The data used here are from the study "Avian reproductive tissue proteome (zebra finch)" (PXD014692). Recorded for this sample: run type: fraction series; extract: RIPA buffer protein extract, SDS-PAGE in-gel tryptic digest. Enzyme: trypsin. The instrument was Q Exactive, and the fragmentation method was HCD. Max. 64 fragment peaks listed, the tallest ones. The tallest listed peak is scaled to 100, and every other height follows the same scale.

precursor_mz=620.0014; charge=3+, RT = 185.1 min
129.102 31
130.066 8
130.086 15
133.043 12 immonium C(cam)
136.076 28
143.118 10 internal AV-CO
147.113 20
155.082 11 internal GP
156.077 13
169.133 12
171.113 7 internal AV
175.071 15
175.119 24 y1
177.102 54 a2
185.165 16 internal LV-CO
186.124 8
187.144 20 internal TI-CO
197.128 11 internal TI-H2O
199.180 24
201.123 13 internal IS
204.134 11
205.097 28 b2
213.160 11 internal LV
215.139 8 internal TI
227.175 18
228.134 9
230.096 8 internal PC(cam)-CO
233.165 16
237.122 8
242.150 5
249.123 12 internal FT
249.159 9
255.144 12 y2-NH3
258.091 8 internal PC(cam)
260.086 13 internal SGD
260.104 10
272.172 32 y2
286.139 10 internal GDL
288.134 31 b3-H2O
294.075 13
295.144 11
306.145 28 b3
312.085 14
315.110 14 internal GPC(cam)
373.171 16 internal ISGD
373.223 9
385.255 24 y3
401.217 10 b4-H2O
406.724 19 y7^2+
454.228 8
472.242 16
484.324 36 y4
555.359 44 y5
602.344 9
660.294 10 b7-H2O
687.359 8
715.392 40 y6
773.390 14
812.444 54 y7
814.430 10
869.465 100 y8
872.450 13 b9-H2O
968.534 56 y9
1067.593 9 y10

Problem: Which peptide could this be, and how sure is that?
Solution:
1) GFTISGDLVVGPC(cam)AVLPR (prob. 99%)